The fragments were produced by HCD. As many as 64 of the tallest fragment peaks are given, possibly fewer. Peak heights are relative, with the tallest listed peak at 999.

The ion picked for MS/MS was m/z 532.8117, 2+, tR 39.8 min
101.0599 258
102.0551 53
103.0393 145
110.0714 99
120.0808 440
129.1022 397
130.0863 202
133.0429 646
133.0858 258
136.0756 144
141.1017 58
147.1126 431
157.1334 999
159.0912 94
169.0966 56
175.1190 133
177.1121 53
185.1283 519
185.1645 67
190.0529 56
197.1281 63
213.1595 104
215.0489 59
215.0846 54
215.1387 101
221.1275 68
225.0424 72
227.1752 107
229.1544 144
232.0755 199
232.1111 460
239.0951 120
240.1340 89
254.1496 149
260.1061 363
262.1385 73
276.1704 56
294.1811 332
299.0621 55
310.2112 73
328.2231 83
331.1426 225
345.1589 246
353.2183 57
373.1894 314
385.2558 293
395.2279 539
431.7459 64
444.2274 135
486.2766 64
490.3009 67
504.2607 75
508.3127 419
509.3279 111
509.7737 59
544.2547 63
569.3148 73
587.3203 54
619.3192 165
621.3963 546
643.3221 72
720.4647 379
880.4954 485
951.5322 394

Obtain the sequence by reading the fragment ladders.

The precursor has m/z 532.8117 and charge 2+, which gives a neutral mass of 1063.609 Da.

With water plus a proton (19.018) as the starting point, the y ladder from the C-terminus reads:
y1 147.1126: +128.0948 = K
y2 294.1811: +147.0685 = F
y3 395.2279: +101.0468 = T
y4 508.3127: +113.0848 = L/I
y5 621.3963: +113.0836 = L/I
y6 720.4647: +99.0684 = V
y7 880.4954: +160.0307 = C(+57.02)
y8 951.5322: +71.0368 = A
Between the last y ion and the whole peptide (MH+): 113.08 = L/I

With a proton (1.007) as the starting point, the b ladder from the N-terminus reads:
b2 185.1283: +184.1210 = a gap that may be A + L/I (this step gives no order)
b3 345.1589: +160.0306 = C(+57.02)
b4 444.2274: +99.0685 = V

The matching peptide is IAC(+57.02)VILTFK; 1063.610 Da is its calculated mass. Note that the steps do not separate L from I.

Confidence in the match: secure, 99%
Explained peaks: 120.0808 = immonium F; 129.1022 = y1-H2O; 130.0863 = y1-NH3; 133.0429 = immonium C(cam); 147.1126 = y1; 157.1334 = a2; 185.1283 = b2; 185.1645 = internal VI-CO; 197.1281 = internal LT-H2O; 213.1595 = internal VI; 215.1387 = internal LT; 227.1752 = internal IL; 232.0755 = internal AC(+57.02); 232.1111 = internal C(+57.02)V-CO; 260.1061 = internal C(+57.02)V; 276.1704 = y2-H2O; 294.1811 = y2; 310.2112 = internal ILT-H2O; 328.2231 = internal ILT; 331.1426 = internal AC(+57.02)V; 345.1589 = b3; 373.1894 = internal C(+57.02)VI; 395.2279 = y3; 431.7459 = y7-H2O++; 444.2274 = b4; 486.2766 = internal C(+57.02)VIL; 490.3009 = y4-H2O; 508.3127 = y4; 621.3963 = y5; 720.4647 = y6; 880.4954 = y7; 951.5322 = y8